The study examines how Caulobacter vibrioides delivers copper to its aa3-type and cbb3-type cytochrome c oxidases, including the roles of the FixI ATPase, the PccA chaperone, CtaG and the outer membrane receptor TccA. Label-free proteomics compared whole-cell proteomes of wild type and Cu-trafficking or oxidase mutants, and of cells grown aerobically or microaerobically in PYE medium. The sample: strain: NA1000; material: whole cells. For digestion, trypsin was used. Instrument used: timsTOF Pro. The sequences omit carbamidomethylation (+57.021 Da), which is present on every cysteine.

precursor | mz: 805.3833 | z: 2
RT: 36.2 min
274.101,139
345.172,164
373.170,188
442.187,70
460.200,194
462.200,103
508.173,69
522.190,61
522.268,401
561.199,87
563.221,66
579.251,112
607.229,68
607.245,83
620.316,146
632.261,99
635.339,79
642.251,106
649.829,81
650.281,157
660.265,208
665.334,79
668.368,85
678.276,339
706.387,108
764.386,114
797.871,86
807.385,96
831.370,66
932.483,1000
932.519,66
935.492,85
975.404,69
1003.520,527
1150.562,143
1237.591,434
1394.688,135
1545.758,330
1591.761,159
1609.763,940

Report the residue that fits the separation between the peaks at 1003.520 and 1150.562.
Delta = 147.042; match: methionine (M) with oxidation (residue mass 147.035).

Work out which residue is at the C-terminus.
It is arginine (R).

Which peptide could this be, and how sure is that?
TDGVSM[+15.9949]APEAIFEAR
Est. probability: 0.99

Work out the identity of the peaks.
932.483 = y8, 1003.520 = y9, 1237.591 = y11, 522.268 = y4, 678.276 = b7, 660.265 = b7-H2O, 460.200 = b5, 373.170 = b4, 650.281 = a7, 1150.562 = y10, 274.101 = b3, 706.387 = y6, 607.245 = b6, 635.339 = y5, 442.187 = b5-H2O, 975.404 = b10

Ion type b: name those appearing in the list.
b3, b4, b5, b6, b7 and b10.

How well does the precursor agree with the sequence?
Expected m/z 805.3800; deviation +4.1 ppm.

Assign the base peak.
mz=932.483; ion=y8; description=the last 8 residues (PEAIFEAR), charge 1+